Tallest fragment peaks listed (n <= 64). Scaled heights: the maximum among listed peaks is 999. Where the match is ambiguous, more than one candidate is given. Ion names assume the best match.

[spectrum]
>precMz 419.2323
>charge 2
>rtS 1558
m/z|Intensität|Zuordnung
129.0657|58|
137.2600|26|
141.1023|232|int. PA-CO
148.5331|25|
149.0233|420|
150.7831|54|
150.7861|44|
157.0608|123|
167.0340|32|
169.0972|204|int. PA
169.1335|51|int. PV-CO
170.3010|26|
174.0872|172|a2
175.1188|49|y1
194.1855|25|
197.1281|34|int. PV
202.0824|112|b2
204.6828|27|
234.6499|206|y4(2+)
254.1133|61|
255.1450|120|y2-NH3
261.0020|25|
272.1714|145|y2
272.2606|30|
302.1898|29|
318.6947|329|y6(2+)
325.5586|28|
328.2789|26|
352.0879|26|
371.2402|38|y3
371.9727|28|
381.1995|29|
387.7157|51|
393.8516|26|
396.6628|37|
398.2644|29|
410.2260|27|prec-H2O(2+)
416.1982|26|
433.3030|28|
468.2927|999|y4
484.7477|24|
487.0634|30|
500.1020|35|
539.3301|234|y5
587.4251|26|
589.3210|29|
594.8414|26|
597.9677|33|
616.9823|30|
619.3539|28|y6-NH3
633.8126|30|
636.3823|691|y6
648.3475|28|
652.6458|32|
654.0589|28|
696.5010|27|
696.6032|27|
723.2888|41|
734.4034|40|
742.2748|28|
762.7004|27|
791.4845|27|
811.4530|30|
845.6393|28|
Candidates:
  NSPAPVPR (99%)
Formula: C36H60N12O11
Calculated monoisotopic mass: 836.4505 Da
Precursor mass error: -0.5 ppm
Matched intensity: 65%
Bonds covered: 6 of 7
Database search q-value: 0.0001
From protein: Uncharacterized protein (CHLRE_14g616700v5, A0A2K3CXM6)
Taxon: Chlamydomonas reinhardtii
Observed mass: 836.450 Da

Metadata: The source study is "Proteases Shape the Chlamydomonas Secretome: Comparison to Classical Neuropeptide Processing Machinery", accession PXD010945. Organism: Chlamydomonas reinhardtii. Sample conditions: material: soluble secretome of mating gametes; extract: SDS-PAGE gel slice, tryptic digest. Protein digestion was performed with trypsin. Acquired on Orbitrap Fusion.